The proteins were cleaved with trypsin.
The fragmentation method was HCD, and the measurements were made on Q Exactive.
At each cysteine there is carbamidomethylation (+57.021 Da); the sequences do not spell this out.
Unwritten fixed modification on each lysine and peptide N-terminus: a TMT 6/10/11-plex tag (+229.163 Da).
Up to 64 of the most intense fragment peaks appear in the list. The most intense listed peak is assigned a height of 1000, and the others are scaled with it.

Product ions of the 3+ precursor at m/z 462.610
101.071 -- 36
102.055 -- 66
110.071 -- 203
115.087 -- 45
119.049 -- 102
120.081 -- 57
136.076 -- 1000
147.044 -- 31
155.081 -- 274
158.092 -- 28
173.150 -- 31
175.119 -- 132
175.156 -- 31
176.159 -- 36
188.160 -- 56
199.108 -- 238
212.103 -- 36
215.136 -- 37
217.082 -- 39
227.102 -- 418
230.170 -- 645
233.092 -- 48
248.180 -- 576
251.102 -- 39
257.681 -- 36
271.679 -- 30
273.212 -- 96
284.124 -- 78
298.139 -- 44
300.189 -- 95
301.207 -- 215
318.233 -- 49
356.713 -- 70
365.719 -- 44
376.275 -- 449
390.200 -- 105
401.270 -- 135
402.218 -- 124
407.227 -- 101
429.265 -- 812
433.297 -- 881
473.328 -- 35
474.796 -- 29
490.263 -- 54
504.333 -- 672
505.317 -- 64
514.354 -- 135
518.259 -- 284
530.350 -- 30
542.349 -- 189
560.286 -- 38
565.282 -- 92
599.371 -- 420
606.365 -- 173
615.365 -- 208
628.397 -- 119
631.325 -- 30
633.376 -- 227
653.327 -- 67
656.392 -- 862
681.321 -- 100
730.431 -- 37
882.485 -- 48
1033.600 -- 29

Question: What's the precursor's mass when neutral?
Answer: Mass (neutral) 1384.808 Da, computed as (m/z − 1.00728) × 3.

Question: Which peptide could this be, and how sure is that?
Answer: AQIGGPEAGK
ID confidence: 99%
Close rivals: none

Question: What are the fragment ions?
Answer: 101.071 (immonium Q), 102.055 (immonium E), 155.081 (internal GP), 199.108 (internal PE-28), 212.103 (internal GGP), 227.102 (internal PE), 230.170 (tag ion), 273.212 (a1), 284.124 (internal GPE), 298.139 (internal PEA), 301.207 (b1), 356.713 (y5-18^2), 365.719 (y5^2), 376.275 (y1), 401.270 (a2), 429.265 (b2), 433.297 (y2), 504.333 (y3), 514.354 (a3), 542.349 (b3), 599.371 (b4), 615.365 (y4-18), 628.397 (a5), 633.376 (y4), 656.392 (b5), 730.431 (y5), 882.485 (b7)

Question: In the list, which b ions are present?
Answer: b1, b2, b3, b4, b5 and b7.

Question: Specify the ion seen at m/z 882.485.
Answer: m/z 882.485 = b7; the first 7 residues (AQIGGPE), charge 1+.

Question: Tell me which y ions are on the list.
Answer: y1, y2, y3, y4 and y5.